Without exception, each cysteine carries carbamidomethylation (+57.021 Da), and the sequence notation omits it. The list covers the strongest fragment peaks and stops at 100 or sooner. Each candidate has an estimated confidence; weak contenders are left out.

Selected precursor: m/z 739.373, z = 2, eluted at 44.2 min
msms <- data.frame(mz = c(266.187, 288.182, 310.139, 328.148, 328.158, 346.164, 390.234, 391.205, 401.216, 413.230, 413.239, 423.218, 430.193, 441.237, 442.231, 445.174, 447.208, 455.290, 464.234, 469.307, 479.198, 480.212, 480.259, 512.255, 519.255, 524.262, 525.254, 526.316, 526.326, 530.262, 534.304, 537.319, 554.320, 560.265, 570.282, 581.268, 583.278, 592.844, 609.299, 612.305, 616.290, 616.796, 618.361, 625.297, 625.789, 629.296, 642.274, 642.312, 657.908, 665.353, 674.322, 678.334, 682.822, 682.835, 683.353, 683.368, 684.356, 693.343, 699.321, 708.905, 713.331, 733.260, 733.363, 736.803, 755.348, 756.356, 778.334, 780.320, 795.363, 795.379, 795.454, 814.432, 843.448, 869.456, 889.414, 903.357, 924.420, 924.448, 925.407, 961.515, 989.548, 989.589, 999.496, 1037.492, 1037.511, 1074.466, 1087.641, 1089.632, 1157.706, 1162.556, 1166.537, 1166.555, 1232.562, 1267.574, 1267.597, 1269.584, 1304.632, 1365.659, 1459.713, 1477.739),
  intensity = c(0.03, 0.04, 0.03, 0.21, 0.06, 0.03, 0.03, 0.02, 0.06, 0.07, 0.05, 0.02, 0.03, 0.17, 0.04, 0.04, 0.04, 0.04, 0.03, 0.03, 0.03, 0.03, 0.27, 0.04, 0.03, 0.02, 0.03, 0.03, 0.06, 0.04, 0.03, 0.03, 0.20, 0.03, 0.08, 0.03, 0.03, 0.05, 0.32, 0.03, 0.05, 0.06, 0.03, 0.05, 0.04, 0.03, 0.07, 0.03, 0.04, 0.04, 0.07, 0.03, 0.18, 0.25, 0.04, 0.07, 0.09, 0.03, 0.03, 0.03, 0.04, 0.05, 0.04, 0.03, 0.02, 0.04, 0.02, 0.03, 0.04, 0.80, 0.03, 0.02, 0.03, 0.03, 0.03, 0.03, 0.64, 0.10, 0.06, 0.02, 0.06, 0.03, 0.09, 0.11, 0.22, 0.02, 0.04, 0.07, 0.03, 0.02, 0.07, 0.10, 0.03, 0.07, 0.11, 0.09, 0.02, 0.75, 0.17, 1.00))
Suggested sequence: LPTEIEWEYAAR
Estimated probability: 99%
Modifications: none; Bonds covered: 9 of 11; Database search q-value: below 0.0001; Protein: Gliding motility lipoprotein GldK (gldK, A0A3M7L8S6); Location: 313-324
What each peak is:
y4: 480.259
y5 +E: 609.299
y6 +W: 795.379
y7 +E: 924.420
y8 +I: 1037.511
y8++: 519.255
y9 +E: 1166.555
y10 +T: 1267.597
y11++ +P: 682.822
b4: 441.237
b5 +I: 554.320
b6 +E: 683.368
b7 +W: 869.456
b10 +EYA: 1232.562
y10-H2O++: 625.297
y10-NH3++: 625.789
y11-NH3++: 674.322
b4-H2O: 423.218
b6-H2O: 665.353
a4: 413.239
a5: 526.326
precursor: 1477.739
internal-EWE: 445.174
internal-PTEIE: 570.282
internal-PTEIEW: 756.356

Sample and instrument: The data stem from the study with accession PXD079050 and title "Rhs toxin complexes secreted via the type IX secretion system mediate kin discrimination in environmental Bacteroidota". The sample was sourced from Chryseobacterium nematophagum. The sample: material: culture supernatant (secreted proteins); genotype: wild type; time: overnight culture; extract: TCA precipitation. Protein cleavage by trypsin. Instrument = timsTOF HT.